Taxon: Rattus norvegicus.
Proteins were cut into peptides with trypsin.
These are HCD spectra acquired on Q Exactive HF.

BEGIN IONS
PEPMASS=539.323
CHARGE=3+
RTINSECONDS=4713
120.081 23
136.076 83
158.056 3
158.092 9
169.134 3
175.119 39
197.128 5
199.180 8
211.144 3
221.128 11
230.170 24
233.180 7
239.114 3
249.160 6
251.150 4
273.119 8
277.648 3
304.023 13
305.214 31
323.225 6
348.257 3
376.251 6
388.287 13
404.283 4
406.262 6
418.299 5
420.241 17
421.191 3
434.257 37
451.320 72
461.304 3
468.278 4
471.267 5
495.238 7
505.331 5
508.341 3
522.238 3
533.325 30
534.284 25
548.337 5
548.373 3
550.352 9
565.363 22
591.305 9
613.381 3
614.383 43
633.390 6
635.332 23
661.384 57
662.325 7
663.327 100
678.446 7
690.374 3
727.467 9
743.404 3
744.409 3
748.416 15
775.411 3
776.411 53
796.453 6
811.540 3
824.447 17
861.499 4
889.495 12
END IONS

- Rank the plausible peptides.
  (tmtpro)-DNELLIYK(tmtpro)
Conf.: 99%

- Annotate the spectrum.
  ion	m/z
Y immonium	136.076
cleaved tag	305.214
b1	420.241
y1	451.320
p-H2O^3+	533.325
b2	534.284
y2	614.383
a3	635.332
b3	663.327
y3	727.467
a4	748.416
b4	776.411
a5	861.499
b5	889.495

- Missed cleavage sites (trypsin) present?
  No missed sites.

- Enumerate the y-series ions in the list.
  y1, y2 and y3.

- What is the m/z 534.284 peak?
  m/z 534.284 = b2; the first 2 residues (DN), charge 1+.